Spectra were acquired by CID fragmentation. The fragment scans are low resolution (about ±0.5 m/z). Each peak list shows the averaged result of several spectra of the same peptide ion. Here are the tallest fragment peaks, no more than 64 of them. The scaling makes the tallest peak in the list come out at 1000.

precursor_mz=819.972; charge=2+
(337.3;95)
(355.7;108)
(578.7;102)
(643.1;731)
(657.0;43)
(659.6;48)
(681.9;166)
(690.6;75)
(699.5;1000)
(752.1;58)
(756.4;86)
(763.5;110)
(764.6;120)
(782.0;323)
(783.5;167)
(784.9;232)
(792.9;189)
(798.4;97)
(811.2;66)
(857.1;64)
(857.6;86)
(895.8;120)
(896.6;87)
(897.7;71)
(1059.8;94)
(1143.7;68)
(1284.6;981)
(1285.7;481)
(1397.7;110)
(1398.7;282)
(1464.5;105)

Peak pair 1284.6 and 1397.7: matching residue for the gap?
With a residue mass of 113.1, leucine or isoleucine (L/I) matches the gap of 113.1.

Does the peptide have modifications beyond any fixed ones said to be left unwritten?
No reportable modification.

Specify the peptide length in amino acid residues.
Number of residues: 14.

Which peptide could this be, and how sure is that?
1. IKLPEYLGFFAGKR	0.99

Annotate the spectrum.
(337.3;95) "b3-H2O"
(355.7;108) "unknown"
(578.7;102) "unknown"
(643.1;731) "y11++"
(657.0;43) "unknown"
(659.6;48) "unknown"
(681.9;166) "unknown"
(690.6;75) "y12-H2O++"
(699.5;1000) "y12++"
(752.1;58) "unknown"
(756.4;86) "unknown"
(763.5;110) "y13++"
(764.6;120) "unknown"
(782.0;323) "unknown"
(783.5;167) "unknown"
(784.9;232) "unknown"
(792.9;189) "unknown"
(798.4;97) "unknown"
(811.2;66) "prec-H2O++"
(857.1;64) "unknown"
(857.6;86) "b7"
(895.8;120) "y8"
(896.6;87) "unknown"
(897.7;71) "unknown"
(1059.8;94) "unknown"
(1143.7;68) "unknown"
(1284.6;981) "y11"
(1285.7;481) "y11 iso1"
(1397.7;110) "y12"
(1398.7;282) "unknown"
(1464.5;105) "unknown"

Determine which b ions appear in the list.
b7.

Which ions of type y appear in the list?
y8, y11, y12 and y13.

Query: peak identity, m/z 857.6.
The ion b7 gives the peak at m/z 857.6; it corresponds to the first 7 residues (IKLPEYL), charge 1+.